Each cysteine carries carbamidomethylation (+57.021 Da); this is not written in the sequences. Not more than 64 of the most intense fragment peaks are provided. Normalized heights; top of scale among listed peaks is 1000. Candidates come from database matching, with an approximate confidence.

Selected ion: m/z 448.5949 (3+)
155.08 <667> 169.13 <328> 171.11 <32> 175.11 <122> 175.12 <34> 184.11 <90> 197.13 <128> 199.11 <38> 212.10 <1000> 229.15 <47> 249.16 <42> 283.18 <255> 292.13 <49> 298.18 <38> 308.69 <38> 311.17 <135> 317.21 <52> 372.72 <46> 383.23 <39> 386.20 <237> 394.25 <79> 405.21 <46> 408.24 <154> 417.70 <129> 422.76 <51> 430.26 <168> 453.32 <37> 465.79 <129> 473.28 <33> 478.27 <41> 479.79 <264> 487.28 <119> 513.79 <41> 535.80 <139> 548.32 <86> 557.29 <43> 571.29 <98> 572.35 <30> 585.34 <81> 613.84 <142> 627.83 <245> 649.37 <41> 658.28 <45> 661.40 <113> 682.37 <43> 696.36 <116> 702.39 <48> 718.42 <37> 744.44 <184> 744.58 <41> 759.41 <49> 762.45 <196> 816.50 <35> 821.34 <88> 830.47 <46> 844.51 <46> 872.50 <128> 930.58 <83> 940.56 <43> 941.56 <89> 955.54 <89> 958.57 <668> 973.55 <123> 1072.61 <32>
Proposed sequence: KKAGYITPVPGGVG, good, 90%
Modified residues: none
Calculated monoisotopic mass: 1342.7609 Da
Matched intensity: 45%
Bonds covered: 6 of 13
Organism: Mus musculus
Neutral mass: 1342.763 Da
Residues whose order the peaks leave open: K1-Y5, P10-G12, V13-G14
Explained peaks: 175.11 [y2], 212.10 [int PGG], 292.13 [int AGY], 298.18 [int TPV], 311.17 [int VPGG], 372.72 [b7-H2O++], 386.20 [y5], 405.21 [int AGYI], 430.26 [b8++], 479.79 [b9++], 548.32 [b5], 585.34 [b12++], 661.40 [b6], 744.44 [b7-H2O], 762.45 [b7], 930.58 [a9], 940.56 [b9-H2O], 958.57 [b9]

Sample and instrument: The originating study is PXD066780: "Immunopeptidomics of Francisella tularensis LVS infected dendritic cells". The peptides under study were measured in the absence of a protease digestion step. Instrument = Q Exactive.